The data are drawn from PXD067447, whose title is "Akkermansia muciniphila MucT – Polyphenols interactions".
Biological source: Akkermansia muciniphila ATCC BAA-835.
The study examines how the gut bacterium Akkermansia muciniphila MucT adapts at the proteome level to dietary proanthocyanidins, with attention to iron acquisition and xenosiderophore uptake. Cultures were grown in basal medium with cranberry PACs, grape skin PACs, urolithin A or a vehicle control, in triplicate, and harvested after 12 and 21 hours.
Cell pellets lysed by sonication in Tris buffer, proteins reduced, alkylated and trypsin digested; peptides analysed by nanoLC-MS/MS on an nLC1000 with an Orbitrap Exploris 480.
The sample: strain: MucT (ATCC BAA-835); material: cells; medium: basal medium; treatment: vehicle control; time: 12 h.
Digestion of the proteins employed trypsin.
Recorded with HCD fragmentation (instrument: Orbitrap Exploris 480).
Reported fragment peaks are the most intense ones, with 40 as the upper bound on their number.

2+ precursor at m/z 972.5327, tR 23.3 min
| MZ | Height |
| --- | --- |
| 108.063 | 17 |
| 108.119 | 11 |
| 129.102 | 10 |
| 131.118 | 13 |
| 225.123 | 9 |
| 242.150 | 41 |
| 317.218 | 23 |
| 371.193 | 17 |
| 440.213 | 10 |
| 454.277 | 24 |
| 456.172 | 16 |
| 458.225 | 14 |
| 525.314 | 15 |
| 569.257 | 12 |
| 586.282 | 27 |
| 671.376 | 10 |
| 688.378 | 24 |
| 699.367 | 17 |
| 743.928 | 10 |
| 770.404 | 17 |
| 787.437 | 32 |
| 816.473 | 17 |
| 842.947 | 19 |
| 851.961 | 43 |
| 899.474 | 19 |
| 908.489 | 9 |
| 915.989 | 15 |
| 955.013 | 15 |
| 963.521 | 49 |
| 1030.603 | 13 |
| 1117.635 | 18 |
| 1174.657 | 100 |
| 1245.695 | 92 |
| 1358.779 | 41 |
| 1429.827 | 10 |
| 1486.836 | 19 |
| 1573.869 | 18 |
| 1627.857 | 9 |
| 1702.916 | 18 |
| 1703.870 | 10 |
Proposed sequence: LQESGALAGSTLKYAHGLK (prob. 99%)
Mods: none
Chemical formula: C86H142N24O27
Theoretical neutral mass: 1943.0476 Da
Precursor error: +1.7 ppm
Bonds covered: 16 of 18
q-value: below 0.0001
Source protein: N-acetylglucosamine-6-phosphate deacetylase (Amuc_0948, B2UQP5)
Residues: 301-319
Taxon: Akkermansia muciniphila
Precursor neutral mass: 1943.051 Da
Fragment assignments:
y1-H2O: 129.10
b2-NH3: 225.12
b2: 242.15
y3: 317.22
b3: 371.19
b4-H2O: 440.21
y4: 454.28
b4: 458.23
y5: 525.31
b6-NH3: 569.26
b6: 586.28
y13-NH3++: 671.38
y6: 688.38
b7: 699.37
y15++: 743.93
b8: 770.40
y16++: 787.44
y7: 816.47
y17++: 851.96
b18++: 899.47
y18++: 915.99
precursor-H2O++: 963.52
y9: 1030.60
y10: 1117.64
y11: 1174.66
y12: 1245.70
y13: 1358.78
y14: 1429.83
y15: 1486.84
y16: 1573.87
b16: 1627.86
y17: 1702.92